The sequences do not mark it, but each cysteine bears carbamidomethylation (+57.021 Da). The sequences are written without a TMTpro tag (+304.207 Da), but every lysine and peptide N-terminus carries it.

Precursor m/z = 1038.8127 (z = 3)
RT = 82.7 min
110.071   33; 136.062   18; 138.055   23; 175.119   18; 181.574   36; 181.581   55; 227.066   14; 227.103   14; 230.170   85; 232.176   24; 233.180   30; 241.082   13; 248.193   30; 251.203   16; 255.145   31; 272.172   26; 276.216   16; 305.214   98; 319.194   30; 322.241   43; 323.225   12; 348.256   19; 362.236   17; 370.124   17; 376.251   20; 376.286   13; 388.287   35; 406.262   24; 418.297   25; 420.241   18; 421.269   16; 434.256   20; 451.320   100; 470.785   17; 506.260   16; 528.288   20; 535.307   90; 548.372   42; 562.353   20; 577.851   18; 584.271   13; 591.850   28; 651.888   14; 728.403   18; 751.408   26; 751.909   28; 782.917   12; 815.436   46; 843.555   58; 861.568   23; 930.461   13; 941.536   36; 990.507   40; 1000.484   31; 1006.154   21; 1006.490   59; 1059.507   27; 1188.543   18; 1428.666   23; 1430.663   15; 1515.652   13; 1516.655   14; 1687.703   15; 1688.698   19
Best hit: RALSHAELFGDES[Phospho]EEEDSSLGAGAPR (confidence 99%)
PTMs: phosphorylation on S13
Molecular formula: C121[13C]7H202N35[15N]2O51P
Calculated monoisotopic mass: 3113.4264 Da
Share of listed intensity explained: 38%
Bond coverage: 13 of 25
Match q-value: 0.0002
Source protein: RNA exonuclease 1 homolog (Rexo1, Q7TT28)
Position in protein: 502-527
Taxon: Mus musculus
Measured neutral mass: 3113.416 Da
Residues the ladder does not order: R1-L3, S4-A6, F9-D11, E12-E14, S19-L20, G21-A24
Fragment matches:
110.071   33 imm(H); 136.062   18 ?; 138.055   23 ?; 175.119   18 y1; 181.574   36 ?; 181.581   55 ?; 227.066   14 ?; 227.103   14 ?; 230.170   85 ?; 232.176   24 ?; 233.180   30 ?; 241.082   13 ?; 248.193   30 ?; 251.203   16 ?; 255.145   31 y2-NH3; 272.172   26 y2; 276.216   16 ?; 305.214   98 whole tag; 319.194   30 ?; 322.241   43 ?; 323.225   12 b3^2; 348.256   19 ?; 362.236   17 ?; 370.124   17 ?; 376.251   20 ?; 376.286   13 ?; 388.287   35 ?; 406.262   24 ?; 418.297   25 ?; 420.241   18 ?; 421.269   16 ?; 434.256   20 ?; 451.320   100 ?; 470.785   17 b6^2; 506.260   16 ?; 528.288   20 y6; 535.307   90 b7^2; 548.372   42 ?; 562.353   20 ?; 577.851   18 ?; 584.271   13 ?; 591.850   28 b8^2; 651.888   14 ?; 728.403   18 y8; 751.408   26 b11^2; 751.909   28 b11^2 isotope; 782.917   12 ?; 815.436   46 y9; 843.555   58 ?; 861.568   23 ?; 930.461   13 y10; 941.536   36 ?; 990.507   40 ?; 1000.484   31 ?; 1006.154   21 precursor-H3PO4^3; 1006.490   59 precursor-H3PO4^3 isotope; 1059.507   27 y11; 1188.543   18 y12; 1428.666   23 ?; 1430.663   15 ?; 1515.652   13 y15-H3PO4; 1516.655   14 y15-H3PO4 isotope; 1687.703   15 y17-H3PO4; 1688.698   19 y17-H3PO4 isotope

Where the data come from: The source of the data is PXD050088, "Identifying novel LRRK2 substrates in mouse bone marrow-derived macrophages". The sample originates from Mus musculus. Conditions of this sample: material: bone marrow-derived macrophages. For digestion, trypsin was used. Acquisition: HCD on Orbitrap Eclipse.